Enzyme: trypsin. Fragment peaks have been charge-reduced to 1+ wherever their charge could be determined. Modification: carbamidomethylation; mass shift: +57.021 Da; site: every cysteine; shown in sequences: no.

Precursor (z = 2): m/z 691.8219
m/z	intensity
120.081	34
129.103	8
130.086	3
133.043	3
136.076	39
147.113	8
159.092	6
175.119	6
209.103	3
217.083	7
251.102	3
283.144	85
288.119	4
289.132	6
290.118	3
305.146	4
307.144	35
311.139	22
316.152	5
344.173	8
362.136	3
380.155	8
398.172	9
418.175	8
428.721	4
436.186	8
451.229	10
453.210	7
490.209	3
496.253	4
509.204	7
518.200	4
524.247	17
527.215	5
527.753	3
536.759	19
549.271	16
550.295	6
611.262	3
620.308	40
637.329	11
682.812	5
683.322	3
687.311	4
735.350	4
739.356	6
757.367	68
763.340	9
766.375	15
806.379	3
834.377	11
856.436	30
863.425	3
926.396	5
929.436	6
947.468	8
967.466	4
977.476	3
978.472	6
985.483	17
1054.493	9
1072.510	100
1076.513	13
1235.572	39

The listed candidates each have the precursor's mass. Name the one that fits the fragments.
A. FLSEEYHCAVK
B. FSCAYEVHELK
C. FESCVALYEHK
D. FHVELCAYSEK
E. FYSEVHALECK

Answer: E, FYSEVHALECK. A count of matched b and y ions gives 2 for A, 2 for B, 2 for C, 2 for D and 19 for E.

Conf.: high
Annotation: 147.113 y1, 307.144 y2, 436.186 y3, 549.271 y4, 620.308 y5, 757.367 y6, 856.436 y7, 428.721 y7++, 985.483 y8, 1072.510 y9, 536.759 y9++, 1235.572 y10, 311.139 b2, 398.172 b3, 527.215 b4, 763.340 b6, 834.377 b7, 947.468 b8, 1076.513 b9, 129.103 y1-H2O, 130.086 y1-NH3, 289.132 y2-H2O, 290.118 y2-NH3, 418.175 y3-H2O, 739.356 y6-H2O, 967.466 y8-H2O, 1054.493 y9-H2O, 527.753 y9-H2O++, 509.204 b4-H2O, 283.144 a2, 735.350 a6, 806.379 a7, 209.103 int(HA), 217.083 int(SE), 251.102 int(YS), 316.152 int(SEV), 451.229 int(HALE), 453.210 int(SEVH), 120.081 imm(F), 133.043 imm(C(cam)), 136.076 imm(Y)